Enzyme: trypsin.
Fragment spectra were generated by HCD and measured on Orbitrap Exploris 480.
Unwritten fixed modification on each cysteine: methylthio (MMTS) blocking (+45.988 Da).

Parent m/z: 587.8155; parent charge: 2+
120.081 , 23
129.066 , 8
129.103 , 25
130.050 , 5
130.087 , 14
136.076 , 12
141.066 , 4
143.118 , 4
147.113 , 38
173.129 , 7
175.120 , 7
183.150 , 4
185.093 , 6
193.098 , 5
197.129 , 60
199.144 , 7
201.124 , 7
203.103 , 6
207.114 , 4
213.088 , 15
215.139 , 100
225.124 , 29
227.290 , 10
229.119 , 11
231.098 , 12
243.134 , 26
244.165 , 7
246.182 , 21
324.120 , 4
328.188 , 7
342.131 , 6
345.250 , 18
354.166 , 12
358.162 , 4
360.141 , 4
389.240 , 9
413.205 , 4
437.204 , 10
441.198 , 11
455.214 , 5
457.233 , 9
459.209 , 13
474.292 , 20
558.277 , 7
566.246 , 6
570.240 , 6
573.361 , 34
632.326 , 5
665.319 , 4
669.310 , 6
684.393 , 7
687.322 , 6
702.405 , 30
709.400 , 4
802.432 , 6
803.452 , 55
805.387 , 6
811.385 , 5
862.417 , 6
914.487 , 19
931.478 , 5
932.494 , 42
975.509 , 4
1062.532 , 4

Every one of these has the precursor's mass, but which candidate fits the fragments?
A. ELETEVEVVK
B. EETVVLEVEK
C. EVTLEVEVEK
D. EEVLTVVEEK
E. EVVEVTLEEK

A, sequence ELETEVEVVK.

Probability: 0.99
Marked peaks: {"129.10": "y1-H2O", "130.09": "y1-NH3", "147.11": "y1", "199.14": "internal VV", "201.12": "internal EV-CO", "203.10": "internal ET-CO", "213.09": "internal ET-H2O", "215.14": "a2", "225.12": "b2-H2O", "229.12": "internal EV", "231.10": "internal ET", "243.13": "b2", "246.18": "y2", "328.19": "internal VEV", "342.13": "internal ETE-H2O", "345.25": "y3", "354.17": "b3-H2O", "358.16": "internal EVE", "360.14": "internal ETE", "455.21": "b4-H2O", "457.23": "internal EVEV", "459.21": "internal ETEV", "474.29": "y4", "573.36": "y5", "684.39": "y6-H2O", "702.41": "y6", "803.45": "y7", "914.49": "y8-H2O", "932.49": "y8"}